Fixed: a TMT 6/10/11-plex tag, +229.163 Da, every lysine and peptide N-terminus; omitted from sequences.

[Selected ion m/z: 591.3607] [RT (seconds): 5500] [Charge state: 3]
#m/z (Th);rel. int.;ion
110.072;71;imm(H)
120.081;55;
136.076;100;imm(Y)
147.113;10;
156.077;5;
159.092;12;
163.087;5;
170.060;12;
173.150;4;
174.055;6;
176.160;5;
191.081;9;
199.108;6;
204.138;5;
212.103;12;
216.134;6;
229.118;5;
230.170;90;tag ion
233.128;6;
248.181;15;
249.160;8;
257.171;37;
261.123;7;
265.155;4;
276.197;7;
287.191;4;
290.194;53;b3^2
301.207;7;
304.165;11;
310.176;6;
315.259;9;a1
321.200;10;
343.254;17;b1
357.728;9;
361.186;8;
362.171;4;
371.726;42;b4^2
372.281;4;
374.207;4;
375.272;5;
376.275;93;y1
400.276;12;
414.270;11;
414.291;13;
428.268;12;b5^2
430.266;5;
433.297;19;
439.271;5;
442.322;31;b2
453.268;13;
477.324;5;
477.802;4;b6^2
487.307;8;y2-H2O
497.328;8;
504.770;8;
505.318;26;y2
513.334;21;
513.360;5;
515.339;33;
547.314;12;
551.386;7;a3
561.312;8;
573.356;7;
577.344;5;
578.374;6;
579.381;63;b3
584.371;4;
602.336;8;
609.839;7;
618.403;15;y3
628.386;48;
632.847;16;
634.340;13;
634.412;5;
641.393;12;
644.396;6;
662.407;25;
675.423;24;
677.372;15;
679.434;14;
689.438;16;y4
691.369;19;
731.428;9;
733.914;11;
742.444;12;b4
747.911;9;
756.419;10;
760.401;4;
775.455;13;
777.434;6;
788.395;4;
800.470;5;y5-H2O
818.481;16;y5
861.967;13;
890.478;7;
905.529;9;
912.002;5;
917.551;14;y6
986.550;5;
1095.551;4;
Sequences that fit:
* IVHYIVEALEK, 99%
PTMs: only the fixed ones
Calculated mass: 1771.0650 Da
Intensity explained: 46%
Bond coverage: 10 of 10
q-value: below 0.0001
Protein match: Titin (TTN, A0A5F5PKC5)
Protein positions: 27296-27306
Protein's organism: Equus caballus
Measured neutral mass: 1771.060 Da

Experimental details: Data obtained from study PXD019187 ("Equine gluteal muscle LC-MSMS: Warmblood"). Organism: Equus caballus. The study asks which molecular changes drive myofibrillar myopathy (MFM) in Warmblood horses. Gluteus medius biopsies from 5 MFM and 4 control Warmblood horses were profiled by TMT10 quantitative proteomics alongside a separate mRNA-seq dataset. Snap-frozen gluteal muscle in RIPA buffer; FASP trypsin digest; C18 desalting; TMT10 labelling, pooled; OFFGEL fractionation into 12 fractions; EASY-nLC 1200 C18 nano-LC; Q Exactive HF-X, top 20 HCD. Proteolysis was carried out with trypsin.